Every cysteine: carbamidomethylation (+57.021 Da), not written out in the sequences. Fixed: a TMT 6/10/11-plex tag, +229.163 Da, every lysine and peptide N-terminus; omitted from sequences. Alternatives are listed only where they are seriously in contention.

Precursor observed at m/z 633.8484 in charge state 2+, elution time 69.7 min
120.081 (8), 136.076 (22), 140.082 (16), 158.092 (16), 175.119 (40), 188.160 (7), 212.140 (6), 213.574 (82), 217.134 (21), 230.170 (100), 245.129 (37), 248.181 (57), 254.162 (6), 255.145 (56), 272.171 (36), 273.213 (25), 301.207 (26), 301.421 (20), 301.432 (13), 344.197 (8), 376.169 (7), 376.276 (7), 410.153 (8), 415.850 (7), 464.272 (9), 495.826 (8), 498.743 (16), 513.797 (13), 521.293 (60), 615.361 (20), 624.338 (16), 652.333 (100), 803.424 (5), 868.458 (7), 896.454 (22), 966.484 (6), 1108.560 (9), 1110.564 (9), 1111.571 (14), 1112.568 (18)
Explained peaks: y1+ at 175.12; y2+ at 272.17; y5+ at 615.36; y7+ at 803.42; y8+ at 966.48; b1+ at 301.21; b2+ at 464.27; b3+ at 521.29; b4+ at 652.33; b6+ at 896.45; y1-NH3+ at 158.09; y2-H2O+ at 254.16; y2-NH3+ at 255.15; a1+ at 273.21; a4+ at 624.34; a6+ at 868.46; PF-CO internal at 217.13; PF internal at 245.13; PFV internal at 344.20; MPF internal at 376.17; immonium F at 120.08; immonium Y at 136.08; whole tag at 230.17
Peptide: AYGMPFVPR [0.99]
Formula: C57[13C]4H92N13[15N]O13S | Error: +2.3 ppm | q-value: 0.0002 | Taxon: Mus musculus | Order not shown by the fragments: P5-F6

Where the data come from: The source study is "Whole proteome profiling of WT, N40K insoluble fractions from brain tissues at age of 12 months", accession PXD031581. The specimen is from Mus musculus. The sample: run type: fraction series; material: hippocampus; time: 12 months of age; extract: RIPA-insoluble fraction (8 M urea, 2% SDS); tmt mix: wild type and N40K transgenic; fraction: 25. Protease used: trypsin. Mass spectrometer Q Exactive HF, fragmentation HCD.